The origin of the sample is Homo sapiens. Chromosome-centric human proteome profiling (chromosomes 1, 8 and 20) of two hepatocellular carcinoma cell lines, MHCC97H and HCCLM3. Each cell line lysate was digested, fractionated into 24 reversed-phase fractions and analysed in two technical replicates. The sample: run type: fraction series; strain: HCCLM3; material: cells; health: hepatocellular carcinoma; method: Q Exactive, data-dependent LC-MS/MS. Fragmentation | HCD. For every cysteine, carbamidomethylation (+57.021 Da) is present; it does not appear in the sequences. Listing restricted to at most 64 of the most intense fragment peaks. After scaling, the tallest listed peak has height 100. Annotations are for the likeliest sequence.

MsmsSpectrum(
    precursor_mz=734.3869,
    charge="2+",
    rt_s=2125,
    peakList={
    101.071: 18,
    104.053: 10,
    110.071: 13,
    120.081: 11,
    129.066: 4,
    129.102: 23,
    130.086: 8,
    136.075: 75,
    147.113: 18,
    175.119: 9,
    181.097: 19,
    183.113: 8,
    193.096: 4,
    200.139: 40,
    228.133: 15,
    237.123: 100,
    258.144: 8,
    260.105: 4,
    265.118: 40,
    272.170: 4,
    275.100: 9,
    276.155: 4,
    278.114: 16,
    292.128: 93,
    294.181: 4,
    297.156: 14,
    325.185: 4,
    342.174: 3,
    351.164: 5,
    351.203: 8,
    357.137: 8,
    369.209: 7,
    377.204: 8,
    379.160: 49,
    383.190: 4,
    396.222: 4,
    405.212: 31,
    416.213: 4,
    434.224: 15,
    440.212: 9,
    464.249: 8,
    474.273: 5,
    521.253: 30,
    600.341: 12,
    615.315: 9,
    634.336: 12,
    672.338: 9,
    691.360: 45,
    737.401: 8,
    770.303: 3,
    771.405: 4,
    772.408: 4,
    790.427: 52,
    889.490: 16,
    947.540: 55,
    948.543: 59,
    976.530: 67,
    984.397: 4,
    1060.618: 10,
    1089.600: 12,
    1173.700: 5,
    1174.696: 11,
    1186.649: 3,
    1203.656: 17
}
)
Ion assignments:
  129.102 y(1)-H2O
  130.086 y(1)-NH3
  136.075 Y immonium
  147.113 y(1)
  200.139 internal NI-CO
  228.133 internal NI
  237.123 a(2)
  258.144 y(2)-H2O
  265.118 b(2)
  276.155 y(2)
  278.114 internal YN
  351.164 a(3)
  377.204 y(3)
  379.160 b(3)
  416.213 y(4)-H2O
  434.224 y(4)
  521.253 y(5)
  634.336 y(6)
  691.360 y(7)
  790.427 y(8)
  889.490 y(9)
  976.530 y(10)
  1089.600 y(11)
  1203.656 y(12)
Proposed peptide: TYNISVVGLSGTEK
Confidence: very strong, 99%
Molecular formula: C64H106N16O23 | Monoisotopic mass: 1466.7617 Da | Precursor mass error: -1.7 ppm | Share of listed intensity explained: 57% | Bond coverage: 12 of 13 | Order taken from the database: T1-Y2